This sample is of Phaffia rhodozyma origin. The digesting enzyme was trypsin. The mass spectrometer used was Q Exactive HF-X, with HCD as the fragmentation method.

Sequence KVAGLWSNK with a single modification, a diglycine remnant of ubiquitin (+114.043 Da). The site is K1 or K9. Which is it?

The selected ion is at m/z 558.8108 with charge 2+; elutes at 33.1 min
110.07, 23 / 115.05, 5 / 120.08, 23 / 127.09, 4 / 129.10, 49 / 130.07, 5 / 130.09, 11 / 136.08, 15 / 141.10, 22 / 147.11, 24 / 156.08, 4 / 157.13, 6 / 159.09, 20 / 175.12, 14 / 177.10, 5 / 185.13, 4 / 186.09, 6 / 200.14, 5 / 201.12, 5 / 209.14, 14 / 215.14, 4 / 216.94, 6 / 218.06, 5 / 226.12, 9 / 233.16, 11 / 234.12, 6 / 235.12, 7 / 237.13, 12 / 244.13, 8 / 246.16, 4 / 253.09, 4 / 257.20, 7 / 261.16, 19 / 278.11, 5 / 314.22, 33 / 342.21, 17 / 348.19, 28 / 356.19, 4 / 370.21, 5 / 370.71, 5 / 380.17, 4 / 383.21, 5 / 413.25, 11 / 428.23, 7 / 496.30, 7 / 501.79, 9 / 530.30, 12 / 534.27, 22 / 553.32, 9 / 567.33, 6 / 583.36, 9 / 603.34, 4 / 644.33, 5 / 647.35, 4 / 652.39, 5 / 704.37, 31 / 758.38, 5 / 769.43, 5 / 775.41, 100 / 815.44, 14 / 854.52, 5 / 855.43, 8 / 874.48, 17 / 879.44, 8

For y3 at 348.19, y6 at 704.37 and y7 at 775.41, K1 gives a match and placement on K9 gives none. The modified residue is K1: K(gg)VAGLWSNK.

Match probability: 99%
Assignments: 147.11 y1; 261.16 y2; 348.19 y3; 534.27 y4; 647.35 y5; 704.37 y6; 775.41 y7; 874.48 y8; 342.21 b2; 413.25 b3; 583.36 b5; 769.43 b6; 129.10 y1-H2O; 130.09 y1-NH3; 244.13 y2-NH3; 758.38 y7-NH3; 314.22 a2; 428.23 int. AGLW; 159.09 immonium W